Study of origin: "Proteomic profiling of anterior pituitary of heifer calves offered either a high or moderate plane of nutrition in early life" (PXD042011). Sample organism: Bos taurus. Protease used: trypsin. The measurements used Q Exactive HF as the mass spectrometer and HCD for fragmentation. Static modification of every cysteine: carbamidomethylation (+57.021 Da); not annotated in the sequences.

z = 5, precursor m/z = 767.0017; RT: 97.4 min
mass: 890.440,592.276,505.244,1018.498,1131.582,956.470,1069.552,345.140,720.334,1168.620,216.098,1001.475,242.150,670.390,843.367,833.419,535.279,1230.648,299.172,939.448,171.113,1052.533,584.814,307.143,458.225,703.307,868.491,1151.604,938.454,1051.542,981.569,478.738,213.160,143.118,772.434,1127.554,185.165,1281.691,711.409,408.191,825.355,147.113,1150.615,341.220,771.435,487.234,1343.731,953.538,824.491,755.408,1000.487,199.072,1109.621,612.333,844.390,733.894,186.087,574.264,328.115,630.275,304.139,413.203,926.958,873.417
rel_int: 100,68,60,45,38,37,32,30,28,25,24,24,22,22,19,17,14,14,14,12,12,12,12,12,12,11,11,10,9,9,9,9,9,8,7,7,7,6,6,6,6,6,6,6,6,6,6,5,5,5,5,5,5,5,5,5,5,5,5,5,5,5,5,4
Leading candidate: LEIRQDLIQVAVAQYADTVRPEFYFNTYPSKR 60%
Measured neutral mass: 3829.972 Da
Annotation:
755.408,b6
868.491,b7
981.569,b8
1109.621,b9
1127.554,y18(2+)